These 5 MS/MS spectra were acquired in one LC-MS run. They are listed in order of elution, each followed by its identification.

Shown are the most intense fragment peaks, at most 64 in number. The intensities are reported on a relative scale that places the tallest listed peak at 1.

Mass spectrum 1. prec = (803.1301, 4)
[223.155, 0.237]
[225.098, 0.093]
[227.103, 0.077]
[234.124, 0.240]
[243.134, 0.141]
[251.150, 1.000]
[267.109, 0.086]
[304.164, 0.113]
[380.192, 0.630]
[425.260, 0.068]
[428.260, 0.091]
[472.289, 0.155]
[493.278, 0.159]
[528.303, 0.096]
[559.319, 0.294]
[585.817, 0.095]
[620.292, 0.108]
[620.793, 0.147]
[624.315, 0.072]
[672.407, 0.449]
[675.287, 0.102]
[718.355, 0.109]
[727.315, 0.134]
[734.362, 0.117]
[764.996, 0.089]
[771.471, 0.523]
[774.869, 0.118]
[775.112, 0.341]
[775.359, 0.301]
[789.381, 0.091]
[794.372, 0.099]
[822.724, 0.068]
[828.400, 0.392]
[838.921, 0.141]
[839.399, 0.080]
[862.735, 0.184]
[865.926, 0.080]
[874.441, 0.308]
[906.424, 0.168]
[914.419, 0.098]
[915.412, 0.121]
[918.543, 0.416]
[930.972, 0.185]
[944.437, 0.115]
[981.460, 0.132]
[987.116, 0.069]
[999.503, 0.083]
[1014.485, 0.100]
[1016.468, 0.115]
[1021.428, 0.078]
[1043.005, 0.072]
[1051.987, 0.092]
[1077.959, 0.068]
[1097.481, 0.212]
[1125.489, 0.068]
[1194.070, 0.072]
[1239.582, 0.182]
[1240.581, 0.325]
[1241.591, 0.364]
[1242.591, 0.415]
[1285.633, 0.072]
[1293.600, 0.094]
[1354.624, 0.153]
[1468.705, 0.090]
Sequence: LHEIMCPADDSHLAVEYDDHFVLSPSIR (prob. 0.90)
What each peak is:
[223.155, 0.237] "a2"
[225.098, 0.093] "internal SH"
[227.103, 0.077] "?"
[234.124, 0.240] "?"
[243.134, 0.141] "internal EI"
[251.150, 1.000] "b2"
[267.109, 0.086] "internal HE"
[304.164, 0.113] "?"
[380.192, 0.630] "b3"
[425.260, 0.068] "?"
[428.260, 0.091] "?"
[472.289, 0.155] "y4"
[493.278, 0.159] "b4"
[528.303, 0.096] "y9²⁺"
[559.319, 0.294] "y5"
[585.817, 0.095] "y10²⁺"
[620.292, 0.108] "?"
[620.793, 0.147] "?"
[624.315, 0.072] "b5"
[672.407, 0.449] "y6"
[675.287, 0.102] "b12²⁺"
[718.355, 0.109] "?"
[727.315, 0.134] "b6"
[734.362, 0.117] "?"
[764.996, 0.089] "?"
[771.471, 0.523] "y7"
[774.869, 0.118] "?"
[775.112, 0.341] "?"
[775.359, 0.301] "?"
[789.381, 0.091] "y13²⁺"
[794.372, 0.099] "?"
[822.724, 0.068] "?"
[828.400, 0.392] "y22³⁺"
[838.921, 0.141] "y14²⁺"
[839.399, 0.080] "?"
[862.735, 0.184] "y23³⁺"
[865.926, 0.080] "y15-NH3²⁺"
[874.441, 0.308] "y15²⁺"
[906.424, 0.168] "y24³⁺"
[914.419, 0.098] "?"
[915.412, 0.121] "?"
[918.543, 0.416] "y8"
[930.972, 0.185] "y16²⁺"
[944.437, 0.115] "?"
[981.460, 0.132] "?"
[987.116, 0.069] "y26³⁺"
[999.503, 0.083] "y17²⁺"
[1014.485, 0.100] "?"
[1016.468, 0.115] "?"
[1021.428, 0.078] "?"
[1043.005, 0.072] "y18²⁺"
[1051.987, 0.092] "?"
[1077.959, 0.068] "b19²⁺"
[1097.481, 0.212] "a10"
[1125.489, 0.068] "b10"
[1194.070, 0.072] "?"
[1239.582, 0.182] "?"
[1240.581, 0.325] "?"
[1241.591, 0.364] "?"
[1242.591, 0.415] "?"
[1285.633, 0.072] "y11"
[1293.600, 0.094] "y23²⁺"
[1354.624, 0.153] "?"
[1468.705, 0.090] "?"
Likely interfering peptide: VGFADGEYVLNPEVQDMDHLR, charge 3, m/z 802.04; its peaks: b3 304.164, y3 425.260, y7 914.419, y10 1239.582

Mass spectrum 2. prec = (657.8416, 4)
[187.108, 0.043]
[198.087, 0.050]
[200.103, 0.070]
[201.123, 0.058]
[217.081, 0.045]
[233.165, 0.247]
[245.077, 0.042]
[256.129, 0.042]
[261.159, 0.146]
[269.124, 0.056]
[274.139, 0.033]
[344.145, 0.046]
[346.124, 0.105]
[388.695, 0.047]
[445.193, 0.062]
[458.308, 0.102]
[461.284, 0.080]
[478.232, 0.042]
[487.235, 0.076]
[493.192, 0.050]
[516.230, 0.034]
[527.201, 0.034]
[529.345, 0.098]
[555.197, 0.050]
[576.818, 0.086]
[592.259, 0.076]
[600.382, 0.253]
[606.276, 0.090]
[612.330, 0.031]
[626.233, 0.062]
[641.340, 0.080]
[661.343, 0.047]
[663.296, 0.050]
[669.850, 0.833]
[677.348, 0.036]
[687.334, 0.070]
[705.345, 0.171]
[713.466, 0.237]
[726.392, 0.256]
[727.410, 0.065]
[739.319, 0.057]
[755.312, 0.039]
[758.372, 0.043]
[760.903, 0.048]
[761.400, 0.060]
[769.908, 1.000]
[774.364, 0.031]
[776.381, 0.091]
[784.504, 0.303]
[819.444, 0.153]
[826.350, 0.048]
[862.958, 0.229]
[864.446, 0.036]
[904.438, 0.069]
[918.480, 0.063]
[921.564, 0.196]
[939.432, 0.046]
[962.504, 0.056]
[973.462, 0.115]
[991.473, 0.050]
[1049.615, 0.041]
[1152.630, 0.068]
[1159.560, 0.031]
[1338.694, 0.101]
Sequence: IFTDEVAQSVSIGECQHAIAAGLIR (prob. 0.90)
What each peak is:
[187.108, 0.043] "internal SV"
[198.087, 0.050] "?"
[200.103, 0.070] "internal AQ"
[201.123, 0.058] "internal SI"
[217.081, 0.045] "internal TD"
[233.165, 0.247] "a2"
[245.077, 0.042] "internal DE"
[256.129, 0.042] "internal SVS-H2O"
[261.159, 0.146] "b2"
[269.124, 0.056] "?"
[274.139, 0.033] "internal SVS"
[344.145, 0.046] "internal DEV"
[346.124, 0.105] "internal TDE"
[388.695, 0.047] "?"
[445.193, 0.062] "internal TDEV"
[458.308, 0.102] "y4"
[461.284, 0.080] "y9²⁺"
[478.232, 0.042] "?"
[487.235, 0.076] "?"
[493.192, 0.050] "internal FTDE"
[516.230, 0.034] "?"
[527.201, 0.034] "?"
[529.345, 0.098] "y5"
[555.197, 0.050] "?"
[576.818, 0.086] "y11²⁺"
[592.259, 0.076] "?"
[600.382, 0.253] "y6"
[606.276, 0.090] "b5"
[612.330, 0.031] "?"
[626.233, 0.062] "?"
[641.340, 0.080] "y12²⁺"
[661.343, 0.047] "y13-NH3²⁺"
[663.296, 0.050] "?"
[669.850, 0.833] "y13²⁺"
[677.348, 0.036] "a6"
[687.334, 0.070] "b6-H2O"
[705.345, 0.171] "b6"
[713.466, 0.237] "y7"
[726.392, 0.256] "y14²⁺"
[727.410, 0.065] "?"
[739.319, 0.057] "?"
[755.312, 0.039] "?"
[758.372, 0.043] "b7-H2O"
[760.903, 0.048] "y15-H2O²⁺"
[761.400, 0.060] "y15-NH3²⁺"
[769.908, 1.000] "y15²⁺"
[774.364, 0.031] "?"
[776.381, 0.091] "b7"
[784.504, 0.303] "y8"
[819.444, 0.153] "y16²⁺"
[826.350, 0.048] "?"
[862.958, 0.229] "y17²⁺"
[864.446, 0.036] "?"
[904.438, 0.069] "b8"
[918.480, 0.063] "y18-NH3²⁺"
[921.564, 0.196] "y9"
[939.432, 0.046] "?"
[962.504, 0.056] "y19²⁺"
[973.462, 0.115] "b9-H2O"
[991.473, 0.050] "b9"
[1049.615, 0.041] "y10"
[1152.630, 0.068] "y11"
[1159.560, 0.031] "b11-H2O"
[1338.694, 0.101] "y13"

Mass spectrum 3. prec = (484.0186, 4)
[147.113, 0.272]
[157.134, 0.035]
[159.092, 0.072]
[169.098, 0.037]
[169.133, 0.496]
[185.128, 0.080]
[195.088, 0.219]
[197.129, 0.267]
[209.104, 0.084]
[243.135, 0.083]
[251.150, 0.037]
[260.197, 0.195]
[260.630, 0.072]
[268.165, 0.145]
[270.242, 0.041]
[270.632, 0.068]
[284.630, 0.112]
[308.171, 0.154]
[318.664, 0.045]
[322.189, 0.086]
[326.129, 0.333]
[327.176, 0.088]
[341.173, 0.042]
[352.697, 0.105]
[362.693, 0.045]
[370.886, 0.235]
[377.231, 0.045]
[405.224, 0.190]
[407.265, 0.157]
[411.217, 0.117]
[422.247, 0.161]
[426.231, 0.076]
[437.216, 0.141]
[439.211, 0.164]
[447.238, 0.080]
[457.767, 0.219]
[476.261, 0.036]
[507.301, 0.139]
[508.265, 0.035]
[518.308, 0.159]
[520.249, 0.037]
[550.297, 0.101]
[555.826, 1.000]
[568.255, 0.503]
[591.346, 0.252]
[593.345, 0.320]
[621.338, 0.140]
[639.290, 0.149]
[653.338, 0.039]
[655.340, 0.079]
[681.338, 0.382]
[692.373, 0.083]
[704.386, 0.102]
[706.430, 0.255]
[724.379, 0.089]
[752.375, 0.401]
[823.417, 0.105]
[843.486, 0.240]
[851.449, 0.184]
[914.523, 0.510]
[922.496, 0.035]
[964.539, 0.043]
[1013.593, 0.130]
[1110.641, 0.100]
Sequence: MGHIELAAPVAHIWFLK (prob. 0.99)
What each peak is:
[147.113, 0.272] "y1"
[157.134, 0.035] "internal LA-CO"
[159.092, 0.072] "imm. W"
[169.098, 0.037] "internal AP"
[169.133, 0.496] "internal PV-CO"
[185.128, 0.080] "internal LA"
[195.088, 0.219] "internal GH"
[197.129, 0.267] "internal PV"
[209.104, 0.084] "internal AH"
[243.135, 0.083] "internal IE"
[251.150, 0.037] "internal HI"
[260.197, 0.195] "y2"
[260.630, 0.072] "?"
[268.165, 0.145] "internal APV"
[270.242, 0.041] "?"
[270.632, 0.068] "?"
[284.630, 0.112] "b5²⁺"
[308.171, 0.154] "internal GHI"
[318.664, 0.045] "?"
[322.189, 0.086] "internal AHI"
[326.129, 0.333] "b3"
[327.176, 0.088] "?"
[341.173, 0.042] "b6²⁺"
[352.697, 0.105] "?"
[362.693, 0.045] "?"
[370.886, 0.235] "y9³⁺"
[377.231, 0.045] "?"
[405.224, 0.190] "internal PVAH"
[407.265, 0.157] "y3"
[411.217, 0.117] "a4"
[422.247, 0.161] "y6²⁺"
[426.231, 0.076] "?"
[437.216, 0.141] "internal GHIE"
[439.211, 0.164] "b4"
[447.238, 0.080] "internal IWF"
[457.767, 0.219] "y7²⁺"
[476.261, 0.036] "?"
[507.301, 0.139] "y8²⁺"
[508.265, 0.035] "internal AHIW"
[518.308, 0.159] "internal PVAHI"
[520.249, 0.037] "?"
[550.297, 0.101] "?"
[555.826, 1.000] "y9²⁺"
[568.255, 0.503] "b5"
[591.346, 0.252] "y10²⁺"
[593.345, 0.320] "y4"
[621.338, 0.140] "?"
[639.290, 0.149] "?"
[653.338, 0.039] "?"
[655.340, 0.079] "?"
[681.338, 0.382] "b6"
[692.373, 0.083] "?"
[704.386, 0.102] "internal PVAHIW"
[706.430, 0.255] "y5"
[724.379, 0.089] "a7"
[752.375, 0.401] "b7"
[823.417, 0.105] "b8"
[843.486, 0.240] "y6"
[851.449, 0.184] "?"
[914.523, 0.510] "y7"
[922.496, 0.035] "?"
[964.539, 0.043] "?"
[1013.593, 0.130] "y8"
[1110.641, 0.100] "y9"

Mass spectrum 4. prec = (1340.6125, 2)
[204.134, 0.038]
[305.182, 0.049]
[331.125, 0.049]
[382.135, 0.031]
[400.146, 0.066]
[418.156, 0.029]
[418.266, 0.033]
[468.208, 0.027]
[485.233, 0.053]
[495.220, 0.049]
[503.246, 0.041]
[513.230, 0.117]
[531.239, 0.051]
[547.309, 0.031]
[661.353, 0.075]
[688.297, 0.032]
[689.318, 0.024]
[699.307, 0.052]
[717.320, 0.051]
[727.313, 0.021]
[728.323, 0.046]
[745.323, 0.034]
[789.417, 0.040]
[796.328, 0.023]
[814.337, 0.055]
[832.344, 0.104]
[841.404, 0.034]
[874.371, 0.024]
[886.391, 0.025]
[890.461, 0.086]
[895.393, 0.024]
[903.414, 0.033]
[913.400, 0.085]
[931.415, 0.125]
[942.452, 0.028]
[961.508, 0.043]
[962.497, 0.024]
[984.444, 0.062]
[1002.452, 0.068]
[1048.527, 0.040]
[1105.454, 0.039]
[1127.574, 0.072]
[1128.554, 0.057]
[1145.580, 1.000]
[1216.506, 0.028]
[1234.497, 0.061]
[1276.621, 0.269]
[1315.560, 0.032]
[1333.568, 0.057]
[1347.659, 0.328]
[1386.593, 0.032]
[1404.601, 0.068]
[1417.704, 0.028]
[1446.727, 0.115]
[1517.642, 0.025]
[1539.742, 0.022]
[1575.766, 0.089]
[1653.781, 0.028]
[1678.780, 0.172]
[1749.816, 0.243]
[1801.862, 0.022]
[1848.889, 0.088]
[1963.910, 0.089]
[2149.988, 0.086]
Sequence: SGEGSIWDVACEVAMPSATQNELTGK (prob. 0.90)
What each peak is:
[204.134, 0.038] "y2"
[305.182, 0.049] "y3"
[331.125, 0.049] "b4"
[382.135, 0.031] "?"
[400.146, 0.066] "b5-H2O"
[418.156, 0.029] "b5"
[418.266, 0.033] "y4"
[468.208, 0.027] "?"
[485.233, 0.053] "internal QNEL"
[495.220, 0.049] "?"
[503.246, 0.041] "a6"
[513.230, 0.117] "b6-H2O"
[531.239, 0.051] "b6"
[547.309, 0.031] "y5"
[661.353, 0.075] "y6"
[688.297, 0.032] "?"
[689.318, 0.024] "?"
[699.307, 0.052] "b7-H2O"
[717.320, 0.051] "b7"
[727.313, 0.021] "?"
[728.323, 0.046] "?"
[745.323, 0.034] "?"
[789.417, 0.040] "y7"
[796.328, 0.023] "?"
[814.337, 0.055] "b8-H2O"
[832.344, 0.104] "b8"
[841.404, 0.034] "?"
[874.371, 0.024] "?"
[886.391, 0.025] "?"
[890.461, 0.086] "y8"
[895.393, 0.024] "?"
[903.414, 0.033] "?"
[913.400, 0.085] "b9-H2O"
[931.415, 0.125] "b9"
[942.452, 0.028] "?"
[961.508, 0.043] "?"
[962.497, 0.024] "?"
[984.444, 0.062] "b10-H2O"
[1002.452, 0.068] "b10"
[1048.527, 0.040] "y10"
[1105.454, 0.039] "b11"
[1127.574, 0.072] "y11-H2O"
[1128.554, 0.057] "y11-NH3"
[1145.580, 1.000] "y11"
[1216.506, 0.028] "?"
[1234.497, 0.061] "b12"
[1276.621, 0.269] "y12"
[1315.560, 0.032] "b13-H2O"
[1333.568, 0.057] "b13"
[1347.659, 0.328] "y13"
[1386.593, 0.032] "b14-H2O"
[1404.601, 0.068] "b14"
[1417.704, 0.028] "?"
[1446.727, 0.115] "y14"
[1517.642, 0.025] "b15-H2O"
[1539.742, 0.022] "?"
[1575.766, 0.089] "y15"
[1653.781, 0.028] "?"
[1678.780, 0.172] "y16"
[1749.816, 0.243] "y17"
[1801.862, 0.022] "?"
[1848.889, 0.088] "y18"
[1963.910, 0.089] "y19"
[2149.988, 0.086] "y20"

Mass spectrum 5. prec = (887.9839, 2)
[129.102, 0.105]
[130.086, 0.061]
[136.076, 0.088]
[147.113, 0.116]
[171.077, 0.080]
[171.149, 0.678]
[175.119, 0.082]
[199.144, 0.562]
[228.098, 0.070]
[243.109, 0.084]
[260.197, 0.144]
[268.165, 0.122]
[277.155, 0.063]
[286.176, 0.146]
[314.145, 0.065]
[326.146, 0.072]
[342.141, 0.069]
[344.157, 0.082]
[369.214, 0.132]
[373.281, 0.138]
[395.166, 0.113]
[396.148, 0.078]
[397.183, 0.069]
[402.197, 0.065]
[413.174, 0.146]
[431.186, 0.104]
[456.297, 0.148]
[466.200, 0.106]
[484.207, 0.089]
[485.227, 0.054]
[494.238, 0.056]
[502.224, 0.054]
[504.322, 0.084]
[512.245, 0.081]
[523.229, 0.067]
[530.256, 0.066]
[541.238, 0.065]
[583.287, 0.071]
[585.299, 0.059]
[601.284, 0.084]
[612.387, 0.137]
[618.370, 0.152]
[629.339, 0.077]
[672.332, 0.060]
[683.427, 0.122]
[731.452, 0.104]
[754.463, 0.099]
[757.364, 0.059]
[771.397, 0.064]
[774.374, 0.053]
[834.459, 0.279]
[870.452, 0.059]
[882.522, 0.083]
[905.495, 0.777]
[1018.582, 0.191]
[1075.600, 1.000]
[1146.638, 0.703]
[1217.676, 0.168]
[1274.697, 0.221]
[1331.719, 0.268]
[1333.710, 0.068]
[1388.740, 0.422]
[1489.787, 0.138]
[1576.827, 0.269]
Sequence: VVSTGGGAAGIACLNMLLK (prob. 0.90)
What each peak is:
[129.102, 0.105] "y1-H2O"
[130.086, 0.061] "y1-NH3"
[136.076, 0.088] "?"
[147.113, 0.116] "y1"
[171.077, 0.080] "?"
[171.149, 0.678] "a2"
[175.119, 0.082] "?"
[199.144, 0.562] "b2"
[228.098, 0.070] "?"
[243.109, 0.084] "internal GGGA"
[260.197, 0.144] "y2"
[268.165, 0.122] "b3-H2O"
[277.155, 0.063] "?"
[286.176, 0.146] "b3"
[314.145, 0.065] "?"
[326.146, 0.072] "?"
[342.141, 0.069] "?"
[344.157, 0.082] "?"
[369.214, 0.132] "b4-H2O"
[373.281, 0.138] "y3"
[395.166, 0.113] "?"
[396.148, 0.078] "?"
[397.183, 0.069] "?"
[402.197, 0.065] "?"
[413.174, 0.146] "?"
[431.186, 0.104] "?"
[456.297, 0.148] "?"
[466.200, 0.106] "?"
[484.207, 0.089] "?"
[485.227, 0.054] "?"
[494.238, 0.056] "?"
[502.224, 0.054] "?"
[504.322, 0.084] "y4"
[512.245, 0.081] "?"
[523.229, 0.067] "?"
[530.256, 0.066] "?"
[541.238, 0.065] "?"
[583.287, 0.071] "?"
[585.299, 0.059] "?"
[601.284, 0.084] "?"
[612.387, 0.137] "?"
[618.370, 0.152] "y5"
[629.339, 0.077] "y13-NH3²⁺"
[672.332, 0.060] "?"
[683.427, 0.122] "?"
[731.452, 0.104] "y6"
[754.463, 0.099] "?"
[757.364, 0.059] "?"
[771.397, 0.064] "?"
[774.374, 0.053] "?"
[834.459, 0.279] "y7"
[870.452, 0.059] "?"
[882.522, 0.083] "?"
[905.495, 0.777] "y8"
[1018.582, 0.191] "y9"
[1075.600, 1.000] "y10"
[1146.638, 0.703] "y11"
[1217.676, 0.168] "y12"
[1274.697, 0.221] "y13"
[1331.719, 0.268] "y14"
[1333.710, 0.068] "?"
[1388.740, 0.422] "y15"
[1489.787, 0.138] "y16"
[1576.827, 0.269] "y17"

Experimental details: Sample from Paracoccus denitrificans SD1. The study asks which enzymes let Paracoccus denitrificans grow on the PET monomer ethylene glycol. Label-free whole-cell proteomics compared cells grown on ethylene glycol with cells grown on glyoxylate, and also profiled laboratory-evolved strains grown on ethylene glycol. Sample details: material: cells. Enzyme: trypsin. The measurements used Orbitrap Exploris 480 as the mass spectrometer and HCD for fragmentation.